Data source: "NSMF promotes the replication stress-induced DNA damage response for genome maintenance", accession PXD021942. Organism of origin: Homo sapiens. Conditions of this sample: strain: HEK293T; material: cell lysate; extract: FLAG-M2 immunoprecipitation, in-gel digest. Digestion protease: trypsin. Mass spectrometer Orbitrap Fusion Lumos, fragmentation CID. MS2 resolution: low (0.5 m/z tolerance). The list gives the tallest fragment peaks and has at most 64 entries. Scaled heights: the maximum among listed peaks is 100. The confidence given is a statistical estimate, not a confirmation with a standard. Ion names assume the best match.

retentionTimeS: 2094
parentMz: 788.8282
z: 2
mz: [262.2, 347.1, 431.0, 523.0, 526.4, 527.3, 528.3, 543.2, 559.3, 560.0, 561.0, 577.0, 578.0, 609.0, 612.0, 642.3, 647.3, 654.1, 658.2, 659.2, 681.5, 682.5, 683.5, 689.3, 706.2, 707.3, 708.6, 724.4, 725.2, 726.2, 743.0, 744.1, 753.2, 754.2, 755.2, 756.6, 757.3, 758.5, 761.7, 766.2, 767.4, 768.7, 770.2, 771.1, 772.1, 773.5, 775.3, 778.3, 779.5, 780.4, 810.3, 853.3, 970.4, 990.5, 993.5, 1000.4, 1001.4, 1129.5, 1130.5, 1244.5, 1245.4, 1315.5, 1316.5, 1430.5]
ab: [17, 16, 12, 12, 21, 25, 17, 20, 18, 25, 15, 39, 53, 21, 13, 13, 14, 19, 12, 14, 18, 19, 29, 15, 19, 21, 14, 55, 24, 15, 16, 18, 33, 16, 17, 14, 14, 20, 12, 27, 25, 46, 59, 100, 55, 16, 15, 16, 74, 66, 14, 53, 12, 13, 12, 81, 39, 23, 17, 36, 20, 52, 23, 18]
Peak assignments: {"y_3": 347.1, "y_6": 724.4, "y_7": 853.3, "y_8": 1000.4, "y_9": 1129.5, "y_10": 1244.5, "y_11": 1315.5, "y_11 2+": 658.2, "b_2": 262.2, "b_12": 1430.5, "b_5-H2O": 559.3, "b_6-H2O or y_6-H2O": 706.2, "b_6-NH3 or y_6-NH3": 707.3, "parent-H2O 2+": 779.5, "y_6 M+1": 725.2, "y_8 M+1": 1001.4, "y_9 M+1": 1130.5, "y_10 M+1": 1245.4, "y_11 M+1": 1316.5}
Plausible peptides: {"FNADEFEDM[Dioxidation]VAEK": "good, 90%"}
Intensity explained: 36% | Bonds covered: 8 of 12 | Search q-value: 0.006 | Protein's organism: Homo sapiens | Observed mass: 1575.642 Da | Residues whose order the peaks leave open: F1-N2, D8-V10, A11-E12